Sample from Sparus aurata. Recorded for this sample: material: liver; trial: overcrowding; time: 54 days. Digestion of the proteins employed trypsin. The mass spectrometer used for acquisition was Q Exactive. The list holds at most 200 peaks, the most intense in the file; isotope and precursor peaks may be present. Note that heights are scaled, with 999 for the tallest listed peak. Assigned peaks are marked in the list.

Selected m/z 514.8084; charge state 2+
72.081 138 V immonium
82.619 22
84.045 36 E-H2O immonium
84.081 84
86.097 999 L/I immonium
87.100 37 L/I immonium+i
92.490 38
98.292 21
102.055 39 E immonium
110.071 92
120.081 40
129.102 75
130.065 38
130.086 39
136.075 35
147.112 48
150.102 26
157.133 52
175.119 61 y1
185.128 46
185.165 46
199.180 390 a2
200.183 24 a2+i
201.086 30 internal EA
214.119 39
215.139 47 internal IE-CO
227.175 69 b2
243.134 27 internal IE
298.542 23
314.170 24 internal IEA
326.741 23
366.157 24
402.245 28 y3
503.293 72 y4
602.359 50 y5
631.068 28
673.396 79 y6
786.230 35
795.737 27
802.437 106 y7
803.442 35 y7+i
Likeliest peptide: LIEAVTNLR (99%)
Mods: none | Molecular formula: C45H81N13O14 | Mass error: -0.3 ppm | Explained intensity: 72% | Backbone bonds with an ion: 6 of 8 | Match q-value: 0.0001 | Precursor neutral mass: 1027.602 Da | Order not fixed by the main ion series: N7-L8